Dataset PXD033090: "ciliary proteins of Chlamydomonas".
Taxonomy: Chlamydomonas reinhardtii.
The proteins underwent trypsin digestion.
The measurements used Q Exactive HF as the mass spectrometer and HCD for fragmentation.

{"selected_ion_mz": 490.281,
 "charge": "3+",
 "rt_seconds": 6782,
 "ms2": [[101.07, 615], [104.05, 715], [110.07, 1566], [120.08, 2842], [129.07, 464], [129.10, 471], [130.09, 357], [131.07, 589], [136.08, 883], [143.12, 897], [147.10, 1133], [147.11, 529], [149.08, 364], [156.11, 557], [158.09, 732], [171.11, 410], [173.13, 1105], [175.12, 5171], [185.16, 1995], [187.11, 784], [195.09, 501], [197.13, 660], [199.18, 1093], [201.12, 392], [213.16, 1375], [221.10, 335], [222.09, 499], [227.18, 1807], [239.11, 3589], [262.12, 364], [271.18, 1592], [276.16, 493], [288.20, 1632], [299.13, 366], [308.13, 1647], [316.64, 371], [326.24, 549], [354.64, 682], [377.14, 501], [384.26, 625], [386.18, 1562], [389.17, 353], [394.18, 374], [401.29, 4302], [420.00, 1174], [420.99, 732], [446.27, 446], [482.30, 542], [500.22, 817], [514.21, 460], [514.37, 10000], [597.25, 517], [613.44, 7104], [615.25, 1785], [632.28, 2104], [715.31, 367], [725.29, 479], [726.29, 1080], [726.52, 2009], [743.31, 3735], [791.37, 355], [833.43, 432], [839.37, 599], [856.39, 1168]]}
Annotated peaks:
101.07 → imm. Q
110.07 → imm. H
120.08 → imm. F
158.09 → y_1-NH3+
175.12 → y_1+
185.16 → internal LV-CO
199.18 → internal LL-CO
213.16 → internal LV
221.10 → b_2-H2O+
227.18 → internal LL
239.11 → b_2+
262.12 → internal FN
271.18 → y_2-NH3+
288.20 → y_2+
299.13 → b_5-H2O++
308.13 → b_5++
326.24 → internal LVL
377.14 → internal FND
384.26 → y_3-NH3+
386.18 → b_3+
401.29 → y_3+
500.22 → b_4+
514.21 → internal HFND
514.37 → y_4+
597.25 → b_5-H2O+
613.44 → y_5+
615.25 → b_5+
715.31 → a_6+
726.29 → b_6-NH3+
726.52 → y_6+
743.31 → b_6+
839.37 → b_7-NH3+
856.39 → b_7+
Best match: THFNDQLVLLLR [99%]
Modifications: none; Molecular formula: C67H109N19O18; Monoisotopic mass: 1467.8198 Da; Share of listed intensity explained: 76%; Bond coverage: 10 of 11; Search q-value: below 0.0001; Measured neutral mass: 1467.821 Da; Residues the ladder does not order: T1-H2